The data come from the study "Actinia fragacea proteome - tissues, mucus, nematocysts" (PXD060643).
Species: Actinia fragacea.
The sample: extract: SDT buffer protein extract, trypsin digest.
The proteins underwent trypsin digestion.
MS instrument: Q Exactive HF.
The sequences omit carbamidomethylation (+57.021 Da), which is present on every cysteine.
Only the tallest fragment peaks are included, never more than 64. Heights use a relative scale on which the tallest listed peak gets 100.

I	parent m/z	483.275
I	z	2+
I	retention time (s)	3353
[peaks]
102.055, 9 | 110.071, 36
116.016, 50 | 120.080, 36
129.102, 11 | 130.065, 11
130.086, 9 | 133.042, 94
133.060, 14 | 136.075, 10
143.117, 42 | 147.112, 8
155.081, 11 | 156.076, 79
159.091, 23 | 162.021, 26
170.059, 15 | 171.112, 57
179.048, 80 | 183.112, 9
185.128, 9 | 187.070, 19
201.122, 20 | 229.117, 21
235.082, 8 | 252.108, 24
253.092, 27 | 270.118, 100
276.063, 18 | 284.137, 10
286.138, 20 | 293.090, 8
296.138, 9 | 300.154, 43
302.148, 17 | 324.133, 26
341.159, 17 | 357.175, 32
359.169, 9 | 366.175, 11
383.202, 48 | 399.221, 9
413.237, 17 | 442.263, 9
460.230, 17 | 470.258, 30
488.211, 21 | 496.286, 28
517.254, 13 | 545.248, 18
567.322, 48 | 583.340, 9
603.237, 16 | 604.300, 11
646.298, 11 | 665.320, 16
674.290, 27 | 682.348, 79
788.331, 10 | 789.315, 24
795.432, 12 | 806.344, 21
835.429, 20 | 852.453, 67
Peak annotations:
ion	m/z
y1 +H	156.08
y2 +N	270.12
y3 +L	383.20
y4 +L	496.29
y5 +A	567.32
y6 +D	682.35
y7 +I	795.43
y8 +G	852.45
b2 +IG	171.11
b4 +ID	399.22
b5 +A	470.26
b6 +L	583.34
y2-H2O	252.11
y2-NH3	253.09
y3-NH3	366.18
y6-NH3	665.32
y8-NH3	835.43
a2	143.12
a5	442.26
int(AL)	185.13
int(DA)	187.07
int(ID-CO)	201.12
int(ID)	229.12
int(GID)	286.14
int(IDA)	300.15
int(GIDA)	357.18
int(IDAL)	413.24
immonium H	110.07
Candidates:
#1 IGIDALLNH (0.99)
Mods: none | Matched intensity: 56% | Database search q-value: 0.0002 | Specificity: one end was not made by the enzyme | Residues whose order the peaks leave open: none